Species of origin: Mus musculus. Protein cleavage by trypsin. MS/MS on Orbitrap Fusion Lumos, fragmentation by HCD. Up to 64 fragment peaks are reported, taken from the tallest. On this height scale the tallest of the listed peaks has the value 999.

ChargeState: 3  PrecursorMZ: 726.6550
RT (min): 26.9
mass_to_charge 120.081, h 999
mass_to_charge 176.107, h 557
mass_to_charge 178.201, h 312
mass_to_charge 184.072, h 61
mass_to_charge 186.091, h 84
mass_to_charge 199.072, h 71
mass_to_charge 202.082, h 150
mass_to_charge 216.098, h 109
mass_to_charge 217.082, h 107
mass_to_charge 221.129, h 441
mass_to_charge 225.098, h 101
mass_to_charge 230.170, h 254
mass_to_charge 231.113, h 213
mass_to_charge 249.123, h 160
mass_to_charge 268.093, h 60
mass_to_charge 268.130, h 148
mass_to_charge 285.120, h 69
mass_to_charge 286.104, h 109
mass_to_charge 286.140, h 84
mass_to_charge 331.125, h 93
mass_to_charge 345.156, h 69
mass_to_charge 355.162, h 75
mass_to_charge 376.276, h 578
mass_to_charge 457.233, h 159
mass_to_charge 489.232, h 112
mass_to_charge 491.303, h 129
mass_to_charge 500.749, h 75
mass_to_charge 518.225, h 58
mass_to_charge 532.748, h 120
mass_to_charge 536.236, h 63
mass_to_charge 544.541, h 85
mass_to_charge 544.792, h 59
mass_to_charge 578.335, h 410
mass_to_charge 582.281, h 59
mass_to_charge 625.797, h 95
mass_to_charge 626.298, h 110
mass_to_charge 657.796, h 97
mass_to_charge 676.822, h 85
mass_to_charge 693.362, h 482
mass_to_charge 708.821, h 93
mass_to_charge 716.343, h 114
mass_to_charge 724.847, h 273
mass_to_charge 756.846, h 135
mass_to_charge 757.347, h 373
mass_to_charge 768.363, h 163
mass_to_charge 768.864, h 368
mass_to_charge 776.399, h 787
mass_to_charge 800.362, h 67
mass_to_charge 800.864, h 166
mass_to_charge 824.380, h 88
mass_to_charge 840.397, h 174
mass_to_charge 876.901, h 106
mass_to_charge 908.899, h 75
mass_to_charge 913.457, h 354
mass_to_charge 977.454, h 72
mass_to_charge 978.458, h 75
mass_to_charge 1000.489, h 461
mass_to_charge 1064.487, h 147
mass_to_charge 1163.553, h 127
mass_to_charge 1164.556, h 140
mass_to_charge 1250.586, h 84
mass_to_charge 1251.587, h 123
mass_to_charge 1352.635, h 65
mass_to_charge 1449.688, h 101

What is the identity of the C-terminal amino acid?
K, lysine.

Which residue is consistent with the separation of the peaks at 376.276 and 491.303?
Spacing 115.027 -> aspartate (D), residue mass 115.027.

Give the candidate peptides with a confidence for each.
FTNSESPTSYSHM[Oxidation]DSDK[TMT6plex]
Match confidence: near certain, 99%

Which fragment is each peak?
120.081 immonium F | 221.129 a2 | 230.170 intact tag | 231.113 b2-H2O | 249.123 b2 | 268.130 int SPT-H2O | 286.140 int SPT | 331.125 int NSE | 345.156 b3-H2O | 376.276 y1 | 457.233 y6-CH4SO(2+) | 489.232 y6(2+) | 491.303 y2 | 500.749 y7-CH4SO(2+) | 532.748 y7(2+) | 536.236 int PTSYS | 578.335 y3 | 625.797 y9-CH4SO(2+) | 626.298 y9-CH4SO(2+) 13C | 657.796 y9(2+) | 693.362 y4 | 724.847 y11-CH4SO(2+) | 756.846 y11(2+) | 768.363 y12-CH4SO(2+) | 776.399 y5-CH4SO | 800.362 y12(2+) | 840.397 y5 | 913.457 y6-CH4SO | 977.454 y6 | 978.458 y6 13C | 1000.489 y7-CH4SO | 1064.487 y7 | 1163.553 y8-CH4SO | 1164.556 y8-CH4SO 13C | 1250.586 y9-CH4SO | 1251.587 y9-CH4SO 13C

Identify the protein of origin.
Torsin-1A-interacting protein 2 (Tor1aip2, Q8BYU6), residues 458 to 474.

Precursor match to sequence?
Referenced to the computed m/z of 726.6547, the error is +0.5 ppm.